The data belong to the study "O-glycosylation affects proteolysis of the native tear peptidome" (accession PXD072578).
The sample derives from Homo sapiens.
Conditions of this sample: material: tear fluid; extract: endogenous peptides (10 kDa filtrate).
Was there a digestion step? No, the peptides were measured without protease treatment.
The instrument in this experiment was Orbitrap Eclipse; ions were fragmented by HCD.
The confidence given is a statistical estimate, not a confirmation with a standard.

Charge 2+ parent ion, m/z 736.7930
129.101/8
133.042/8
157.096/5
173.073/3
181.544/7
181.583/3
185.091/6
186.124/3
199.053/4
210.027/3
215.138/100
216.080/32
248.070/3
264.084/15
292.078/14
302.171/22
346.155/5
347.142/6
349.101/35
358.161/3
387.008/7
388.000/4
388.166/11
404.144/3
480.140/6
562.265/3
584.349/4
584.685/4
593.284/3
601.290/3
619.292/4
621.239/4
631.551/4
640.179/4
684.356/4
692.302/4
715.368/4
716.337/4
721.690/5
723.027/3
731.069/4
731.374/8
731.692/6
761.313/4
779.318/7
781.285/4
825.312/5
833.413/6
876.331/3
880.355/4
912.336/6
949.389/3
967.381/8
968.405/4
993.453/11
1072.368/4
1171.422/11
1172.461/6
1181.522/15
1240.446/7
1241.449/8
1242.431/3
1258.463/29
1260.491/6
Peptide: C[Carbamidomethyl]MGMC[Carbamidomethyl]GKSC[Carbamidomethyl]VSPV, probability 99%
Molecular formula: C56H97N17O19S5 | Calculated monoisotopic mass: 1471.5750 Da | Explained intensity: 61% | Cleavages seen: 8 of 12 | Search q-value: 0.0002 | Measured neutral mass: 1471.571 Da | Order not fixed by the main ion series: C1-M2, G6-S8, P12-V13
Assignments: {"133.04": "a1", "157.10": "internal-SP-CO", "185.09": "internal-SP", "186.12": "internal-GK", "215.14": "y2", "248.07": "internal-SC[Carbamidomethyl]", "264.08": "a2", "292.08": "b2", "302.17": "y3", "346.16": "internal-C[Carbamidomethyl]GK", "347.14": "internal-SC[Carbamidomethyl]V", "349.10": "b3", "404.14": "b7-H2O 2+", "480.14": "b4", "640.18": "b5", "833.41": "y8", "912.34": "b8", "993.45": "y9", "1072.37": "b9", "1171.42": "b10", "1181.52": "y11", "1240.45": "b11-H2O", "1241.45": "b11-H2O iso1", "1258.46": "b11"}